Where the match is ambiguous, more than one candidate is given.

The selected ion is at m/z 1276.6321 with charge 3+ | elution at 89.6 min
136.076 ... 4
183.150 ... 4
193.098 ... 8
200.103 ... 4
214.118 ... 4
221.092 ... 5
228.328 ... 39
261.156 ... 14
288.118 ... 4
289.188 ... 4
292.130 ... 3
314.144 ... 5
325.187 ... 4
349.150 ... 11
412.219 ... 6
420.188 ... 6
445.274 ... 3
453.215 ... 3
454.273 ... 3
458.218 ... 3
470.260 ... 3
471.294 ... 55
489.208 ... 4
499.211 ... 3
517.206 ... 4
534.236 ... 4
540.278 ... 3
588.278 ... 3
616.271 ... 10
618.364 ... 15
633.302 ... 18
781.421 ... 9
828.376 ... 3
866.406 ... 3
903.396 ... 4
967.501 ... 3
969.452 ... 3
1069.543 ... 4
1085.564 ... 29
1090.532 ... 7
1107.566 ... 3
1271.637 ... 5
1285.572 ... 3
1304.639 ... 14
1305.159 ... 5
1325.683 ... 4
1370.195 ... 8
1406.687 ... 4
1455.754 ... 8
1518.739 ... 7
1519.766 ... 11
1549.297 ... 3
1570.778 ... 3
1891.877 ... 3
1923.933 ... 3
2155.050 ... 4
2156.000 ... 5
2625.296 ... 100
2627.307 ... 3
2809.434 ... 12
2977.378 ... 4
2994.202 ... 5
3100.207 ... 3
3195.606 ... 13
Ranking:
1) GYQANVTGEVALPGSGIQYYQLGHQQTWYFPLNK (prob. 0.90)
Molecular formula: C177H255N45O51
Monoisotopic mass: 3826.8744 Da
Share of listed intensity explained: 64%
Taxon: Kingella kingae
Neutral mass: 3826.874 Da
Order not shown by the fragments: G1-Y2, T7-V10, P13-L22, G23-T27, P31-L32, N33-K34
Peak identities: y2 +NK at 261.156; y4 +PL at 471.294; y5 +F at 618.364; y6 +Y at 781.421; y7 +W at 967.501; y12 at 1518.739; y22 at 2625.296; y24 +AL at 2809.434; y28 at 3195.606; b2 +GY at 221.092; b3 +Q at 349.150; b4 +A at 420.188; b5 +N at 534.236; b6 +V at 633.302; b11 at 1090.532; y4-17 at 454.273; y22-17^2 at 1304.639; b5-17 at 517.206; b6-17 at 616.271; b9-17 at 903.396; a2 at 193.098; internal QA at 200.103; internal NV at 214.118; internal TGE at 288.118; internal YQ at 292.130; internal PLN at 325.187; internal PGSGI at 412.219; internal PGSGIQ at 540.278; imm Y at 136.076

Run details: The sample material stems from Kingella kingae PYKK081. Experimental condition: strain: KK03; genotype: wild type; material: purified type IV pili; medium: chocolate agar. Proteolytic enzyme: trypsin. These spectra were measured on Orbitrap Exploris 480.